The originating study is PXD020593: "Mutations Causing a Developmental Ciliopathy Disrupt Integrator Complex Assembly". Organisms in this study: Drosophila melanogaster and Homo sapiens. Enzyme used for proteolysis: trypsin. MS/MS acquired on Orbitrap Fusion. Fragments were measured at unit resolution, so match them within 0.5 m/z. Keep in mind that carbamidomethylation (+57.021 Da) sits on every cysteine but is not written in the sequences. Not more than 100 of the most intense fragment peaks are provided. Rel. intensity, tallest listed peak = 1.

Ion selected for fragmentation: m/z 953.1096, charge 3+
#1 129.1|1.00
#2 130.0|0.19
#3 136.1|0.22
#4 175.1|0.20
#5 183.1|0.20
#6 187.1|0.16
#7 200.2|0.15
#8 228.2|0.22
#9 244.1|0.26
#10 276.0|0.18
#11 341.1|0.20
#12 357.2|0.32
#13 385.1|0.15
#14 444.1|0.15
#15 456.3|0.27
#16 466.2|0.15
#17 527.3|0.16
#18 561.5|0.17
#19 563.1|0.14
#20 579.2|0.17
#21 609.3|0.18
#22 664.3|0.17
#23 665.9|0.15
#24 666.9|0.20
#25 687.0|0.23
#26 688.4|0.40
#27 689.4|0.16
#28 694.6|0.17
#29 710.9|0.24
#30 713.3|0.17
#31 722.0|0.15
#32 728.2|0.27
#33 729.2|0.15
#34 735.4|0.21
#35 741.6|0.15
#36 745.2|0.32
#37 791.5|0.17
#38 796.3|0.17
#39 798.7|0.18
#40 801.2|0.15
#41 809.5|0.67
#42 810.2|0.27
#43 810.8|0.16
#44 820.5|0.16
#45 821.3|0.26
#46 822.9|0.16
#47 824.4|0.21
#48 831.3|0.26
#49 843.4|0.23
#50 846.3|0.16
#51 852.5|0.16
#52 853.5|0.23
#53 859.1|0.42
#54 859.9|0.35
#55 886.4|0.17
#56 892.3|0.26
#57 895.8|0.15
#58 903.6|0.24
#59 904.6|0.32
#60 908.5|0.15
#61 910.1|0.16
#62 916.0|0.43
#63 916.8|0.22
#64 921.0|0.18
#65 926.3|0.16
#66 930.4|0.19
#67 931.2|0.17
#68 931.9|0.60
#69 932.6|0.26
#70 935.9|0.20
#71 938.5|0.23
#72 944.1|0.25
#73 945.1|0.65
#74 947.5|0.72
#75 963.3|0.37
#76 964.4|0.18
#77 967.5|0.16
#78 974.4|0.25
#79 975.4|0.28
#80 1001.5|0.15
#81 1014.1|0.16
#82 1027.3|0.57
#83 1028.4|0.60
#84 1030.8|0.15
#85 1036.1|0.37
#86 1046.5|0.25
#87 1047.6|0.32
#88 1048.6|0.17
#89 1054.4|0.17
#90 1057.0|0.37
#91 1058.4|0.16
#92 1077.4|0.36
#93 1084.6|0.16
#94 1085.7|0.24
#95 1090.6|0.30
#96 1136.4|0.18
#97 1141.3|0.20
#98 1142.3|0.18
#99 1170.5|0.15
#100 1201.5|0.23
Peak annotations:
- 175.1: y1 +R
- 728.2: y6
- 843.4: y7 +D
- 930.4: y8 +S
- 1027.3: y9 +P
- 1141.3: y10 +N
- 1036.1: y18²⁺
- 1085.7: y19²⁺ +V
- 1201.5: y21²⁺ +MT
- 228.2: b2 +KV
- 357.2: b3 +E
- 456.3: b4 +V
- 745.2: b13²⁺
- 809.5: b14²⁺ +E
- 859.1: b15²⁺ +V
- 916.0: b16²⁺ +N
- 1058.4: b10-NH3
- 200.2: a2
- 688.4: b6 or b12²⁺
- 136.1: imm(Y)
- 729.2: y6 13C
- 1142.3: y10 13C
Rank 1: KVEVMTVSSNYHLEVNPSDAGM(ox)YDR 0.99
Calculated monoisotopic mass: 2856.3058 Da
Precursor mass error: +0.4 ppm
Intensity explained: 26%
Bonds covered: 13 of 24
Protein: Replication factor C subunit 3 (RfC38, Q7KLW6)
Taxon: Drosophila melanogaster
Measured neutral mass: 2856.307 Da
Stretches of unproven order: K1-V2, M5-T6, S8-L13, A20-D24